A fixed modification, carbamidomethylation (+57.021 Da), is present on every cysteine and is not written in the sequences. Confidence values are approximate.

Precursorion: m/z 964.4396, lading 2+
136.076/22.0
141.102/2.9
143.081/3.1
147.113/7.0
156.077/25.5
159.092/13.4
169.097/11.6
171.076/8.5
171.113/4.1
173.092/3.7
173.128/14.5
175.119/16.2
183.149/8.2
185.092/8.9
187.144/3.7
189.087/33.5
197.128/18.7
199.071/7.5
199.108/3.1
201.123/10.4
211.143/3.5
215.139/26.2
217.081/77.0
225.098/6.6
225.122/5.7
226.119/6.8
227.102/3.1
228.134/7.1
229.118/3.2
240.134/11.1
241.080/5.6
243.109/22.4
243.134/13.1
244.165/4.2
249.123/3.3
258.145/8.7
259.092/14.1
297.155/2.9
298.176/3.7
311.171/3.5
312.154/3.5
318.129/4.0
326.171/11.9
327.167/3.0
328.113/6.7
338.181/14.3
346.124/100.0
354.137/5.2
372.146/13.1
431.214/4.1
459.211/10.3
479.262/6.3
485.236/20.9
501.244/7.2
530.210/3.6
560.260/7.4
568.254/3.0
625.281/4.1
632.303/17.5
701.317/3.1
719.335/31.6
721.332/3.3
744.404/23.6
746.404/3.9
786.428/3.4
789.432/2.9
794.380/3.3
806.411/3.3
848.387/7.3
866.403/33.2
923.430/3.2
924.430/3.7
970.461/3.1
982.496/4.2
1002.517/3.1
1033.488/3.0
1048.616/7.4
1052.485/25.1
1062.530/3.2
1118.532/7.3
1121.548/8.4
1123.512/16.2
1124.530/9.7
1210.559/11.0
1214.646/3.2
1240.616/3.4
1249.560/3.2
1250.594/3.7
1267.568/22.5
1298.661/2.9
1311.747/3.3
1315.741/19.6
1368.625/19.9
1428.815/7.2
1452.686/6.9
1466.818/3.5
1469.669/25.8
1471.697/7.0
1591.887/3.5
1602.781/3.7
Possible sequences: {"SEEITTGSAWFSFLESH": "99%"}
Modifications: none; Mass error: +0.6 ppm; Explained intensity: 62%; Bonds covered: 15 of 16; Observed mass: 1926.865 Da; Cleavage: one end was not made by the enzyme
Matched peaks:
156.077 y1
159.092 W immonium
187.144 internal-IT-CO
189.087 a2
197.128 internal-IT-H2O
199.071 b2-H2O
215.139 internal-IT
217.081 b2
225.098 y2-H2O
225.122 internal-EI-H2O
241.080 internal-EE-H2O
243.109 y2
243.134 internal-EI
259.092 internal-EE
318.129 a3
328.113 b3-H2O
346.124 b3
354.137 y3-H2O
372.146 y3
431.214 a4
459.211 b4
485.236 y4
560.260 b5
568.254 internal-WFSF
625.281 y11-H2O++
632.303 y5
701.317 y6-H2O
719.335 y6
848.387 y7-H2O
866.403 y7
1052.485 y8
1123.512 y9
1210.559 y10
1249.560 y11-H2O
1267.568 y11
1368.625 y12
1469.669 y13

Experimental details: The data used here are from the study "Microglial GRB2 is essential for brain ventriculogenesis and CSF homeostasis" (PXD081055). The sample material stems from Mus musculus. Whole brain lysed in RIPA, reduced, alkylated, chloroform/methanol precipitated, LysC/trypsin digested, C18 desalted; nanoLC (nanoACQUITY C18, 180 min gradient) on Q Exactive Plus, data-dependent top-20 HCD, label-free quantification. Enzyme: trypsin. For these measurements the instrument was Q Exactive Plus and fragmentation was done by HCD.